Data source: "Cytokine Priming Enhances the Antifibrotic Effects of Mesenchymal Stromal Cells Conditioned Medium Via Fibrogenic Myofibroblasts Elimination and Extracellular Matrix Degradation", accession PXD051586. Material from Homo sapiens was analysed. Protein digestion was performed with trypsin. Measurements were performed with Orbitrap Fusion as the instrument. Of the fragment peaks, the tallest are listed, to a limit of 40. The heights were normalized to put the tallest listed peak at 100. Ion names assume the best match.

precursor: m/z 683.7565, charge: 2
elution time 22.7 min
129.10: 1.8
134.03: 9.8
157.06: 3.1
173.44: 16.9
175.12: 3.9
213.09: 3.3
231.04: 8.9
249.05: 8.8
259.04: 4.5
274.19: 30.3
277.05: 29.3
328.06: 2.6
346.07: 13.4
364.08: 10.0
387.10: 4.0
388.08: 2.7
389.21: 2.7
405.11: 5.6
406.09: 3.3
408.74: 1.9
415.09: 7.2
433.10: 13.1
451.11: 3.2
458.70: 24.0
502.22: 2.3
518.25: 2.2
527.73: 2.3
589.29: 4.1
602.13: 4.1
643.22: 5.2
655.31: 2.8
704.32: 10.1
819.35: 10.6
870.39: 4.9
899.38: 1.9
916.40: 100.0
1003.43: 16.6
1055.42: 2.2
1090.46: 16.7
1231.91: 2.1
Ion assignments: 175.12 -> y1 +R, 274.19 -> y2 +V, 389.21 -> y3 +D, 518.25 -> y4 +E, 589.29 -> y5 +A, 704.32 -> y6 +S(+27.99), 819.35 -> y7 +D, 916.40 -> y8 +P, 458.70 -> y8++, 1003.43 -> y9 +S, 502.22 -> y9++, 1090.46 -> y10 +S, 277.05 -> b2 +C(+58.01)D, 364.08 -> b3 +S, 451.11 -> b4 +S, 899.38 -> y8-NH3, 259.04 -> b2-H2O, 346.07 -> b3-H2O, 433.10 -> b4-H2O, 134.03 -> a1, 249.05 -> a2, 213.09 -> internal PD, 643.22 -> internal PDS(+27.99)AED
Candidate sequences:
- C(+58.01)DSSPDS(+27.99)AEDVR - 90%
Mods: carboxymethylation on C1 and formylation on S7
Molecular formula: C51H79N15O27S
Theoretical neutral mass: 1365.4991 Da
Bonds covered: 10 of 11
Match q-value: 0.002
Neutral mass: 1365.498 Da